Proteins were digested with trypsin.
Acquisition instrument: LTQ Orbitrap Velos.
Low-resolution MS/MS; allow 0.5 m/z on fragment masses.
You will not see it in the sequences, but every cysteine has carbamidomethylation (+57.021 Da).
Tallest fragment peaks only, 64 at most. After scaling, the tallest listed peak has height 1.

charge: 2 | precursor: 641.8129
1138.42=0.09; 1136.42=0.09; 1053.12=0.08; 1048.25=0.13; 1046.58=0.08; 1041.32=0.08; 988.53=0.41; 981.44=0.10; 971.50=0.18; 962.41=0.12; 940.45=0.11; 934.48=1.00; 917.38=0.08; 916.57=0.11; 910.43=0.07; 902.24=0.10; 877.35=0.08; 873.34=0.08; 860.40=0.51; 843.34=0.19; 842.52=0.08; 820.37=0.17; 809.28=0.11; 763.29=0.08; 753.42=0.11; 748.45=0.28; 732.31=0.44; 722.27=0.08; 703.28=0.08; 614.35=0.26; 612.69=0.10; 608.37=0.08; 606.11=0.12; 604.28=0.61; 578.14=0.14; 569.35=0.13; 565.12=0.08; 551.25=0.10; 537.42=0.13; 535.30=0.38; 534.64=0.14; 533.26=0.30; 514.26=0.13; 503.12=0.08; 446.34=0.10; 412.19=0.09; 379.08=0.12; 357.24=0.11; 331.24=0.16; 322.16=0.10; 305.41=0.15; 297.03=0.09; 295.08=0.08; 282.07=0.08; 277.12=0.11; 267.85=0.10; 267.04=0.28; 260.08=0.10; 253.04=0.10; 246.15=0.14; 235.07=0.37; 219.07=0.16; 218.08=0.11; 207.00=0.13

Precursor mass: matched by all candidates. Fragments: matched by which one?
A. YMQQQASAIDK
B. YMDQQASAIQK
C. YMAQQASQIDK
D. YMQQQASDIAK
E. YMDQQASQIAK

The answer is D. The number of matched b and y ions is 10 for A, 4 for B, 6 for C, 12 for D and 6 for E.

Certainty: 99%
Labelled peaks: {"y2": 218.08, "a2": 267.04, "b2-H2O": 277.12, "b2": 295.08, "y3": 331.24, "y4": 446.34, "y5": 533.26, "b4": 551.25, "y6": 604.28, "a6": 722.27, "y7": 732.31, "a7": 809.28, "b7-NH3": 820.37, "y8-NH3": 843.34, "y8": 860.40, "y9": 988.53, "b10": 1136.42}